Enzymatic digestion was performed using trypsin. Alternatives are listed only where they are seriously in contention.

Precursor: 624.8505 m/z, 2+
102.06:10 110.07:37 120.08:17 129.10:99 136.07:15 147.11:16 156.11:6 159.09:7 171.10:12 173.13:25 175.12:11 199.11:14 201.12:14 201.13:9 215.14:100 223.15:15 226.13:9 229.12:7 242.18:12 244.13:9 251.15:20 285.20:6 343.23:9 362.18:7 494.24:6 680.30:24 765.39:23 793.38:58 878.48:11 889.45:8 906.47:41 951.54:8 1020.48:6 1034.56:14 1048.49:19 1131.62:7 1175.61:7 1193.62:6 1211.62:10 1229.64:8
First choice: HLENEGIIKPV
Match confidence: 0.99
Other contenders: none
Cleavages seen: 7 of 10
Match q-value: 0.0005
Measured neutral mass: 1247.686 Da
Specificity: one end was not made by the enzyme
Order not shown by the fragments: H1-L2, E3-N4, E5-G6
Fragment matches: y2 215.14; y3 343.23; b2 251.15; b4 494.24; b6 680.30; b7 793.38; b8 906.47; b9 1034.56; b10 1131.62; b3-H2O 362.18; b8-NH3 889.45; a7 765.39; a8 878.48; imm. E 102.06; imm. H 110.07